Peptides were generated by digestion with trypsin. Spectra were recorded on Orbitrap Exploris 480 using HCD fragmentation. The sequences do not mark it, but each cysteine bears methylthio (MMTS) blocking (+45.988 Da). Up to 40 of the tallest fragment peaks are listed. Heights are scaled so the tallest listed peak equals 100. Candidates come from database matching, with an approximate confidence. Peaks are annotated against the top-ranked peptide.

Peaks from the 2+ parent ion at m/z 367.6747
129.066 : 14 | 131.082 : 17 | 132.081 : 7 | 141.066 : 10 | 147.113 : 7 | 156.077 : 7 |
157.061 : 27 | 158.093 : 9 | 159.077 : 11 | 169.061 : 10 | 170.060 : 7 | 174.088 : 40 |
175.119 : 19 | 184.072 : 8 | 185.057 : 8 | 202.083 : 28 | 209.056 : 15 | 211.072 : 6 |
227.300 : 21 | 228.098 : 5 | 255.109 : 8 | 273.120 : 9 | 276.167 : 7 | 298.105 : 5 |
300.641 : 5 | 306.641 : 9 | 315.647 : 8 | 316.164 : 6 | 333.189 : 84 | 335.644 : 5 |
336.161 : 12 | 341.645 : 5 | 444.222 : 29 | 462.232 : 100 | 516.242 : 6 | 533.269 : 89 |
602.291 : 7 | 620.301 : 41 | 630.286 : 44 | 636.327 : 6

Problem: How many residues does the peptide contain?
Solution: Peptide length = 7 residues.

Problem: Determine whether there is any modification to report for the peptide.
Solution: The answer is no.

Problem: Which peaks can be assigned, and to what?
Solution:
y1+ 175.12
y2+ 276.17
y3+ 333.19
y4+ 462.23
y5+ 533.27
y6+ 620.30
b2+ 202.08
b3+ 273.12
y1-NH3+ 158.09
y3-NH3+ 316.16
y4-H2O+ 444.22
y5-NH3+ 516.24
y6-H2O+ 602.29
b2-H2O+ 184.07
b2-NH3+ 185.06
b3-H2O+ 255.11
a2+ 174.09
SA-CO internal 131.08
SA-H2O internal 141.07
SA internal 159.08

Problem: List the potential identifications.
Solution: NSAEGTR
Confidence: high, 99%

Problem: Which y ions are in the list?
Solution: y1, y2, y3, y4, y5 and y6.